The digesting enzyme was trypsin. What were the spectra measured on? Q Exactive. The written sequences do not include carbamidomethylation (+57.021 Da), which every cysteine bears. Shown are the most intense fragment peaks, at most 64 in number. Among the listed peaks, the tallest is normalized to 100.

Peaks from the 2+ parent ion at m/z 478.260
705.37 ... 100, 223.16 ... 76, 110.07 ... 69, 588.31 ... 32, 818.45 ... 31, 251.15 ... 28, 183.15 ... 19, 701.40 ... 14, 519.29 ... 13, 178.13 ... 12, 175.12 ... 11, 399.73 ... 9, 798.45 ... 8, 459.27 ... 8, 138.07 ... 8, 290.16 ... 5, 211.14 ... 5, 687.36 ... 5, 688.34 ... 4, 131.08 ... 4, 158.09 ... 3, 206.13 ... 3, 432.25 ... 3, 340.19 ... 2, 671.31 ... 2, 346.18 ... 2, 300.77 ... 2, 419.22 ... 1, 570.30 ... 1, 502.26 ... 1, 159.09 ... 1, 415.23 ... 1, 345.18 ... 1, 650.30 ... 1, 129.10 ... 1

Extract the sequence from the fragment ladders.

Since the precursor at m/z 478.260 has charge 2+, its neutral mass is 954.505 Da.

y ions in order from the C-terminus, measured from water plus a proton (19.018):
y1 175.12: +156.10 = R
y? 432.25: +257.13 = perhaps A + W, or E + K, or R + T (order unknown)
y? 519.29: +87.04 = S
y? 705.37: +186.08 = W
y? 818.45: +113.08 = L/I
Final y -> MH+: 137.06 = H

These steps get as far as HLWS(257.13 Da)R, leaving the gaps open. Any L could be I.

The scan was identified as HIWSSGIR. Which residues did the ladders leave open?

SGI accounts for the 257.13 gap (calc. 257.138).
Peptide mass: 954.504 Da (calculated).

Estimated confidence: firm
Matched peaks: 110.07 imm. H | 158.09 y1-NH3 | 159.09 imm. W | 175.12 y1 | 223.16 a2 | 251.15 b2 | 345.18 int SSGI | 415.23 y4-NH3 | 419.22 b3-H2O | 432.25 y4 | 502.26 y5-NH3 | 519.29 y5 | 650.30 b6-H2O | 687.36 y6-H2O | 688.34 y6-NH3 | 705.37 y6 | 818.45 y7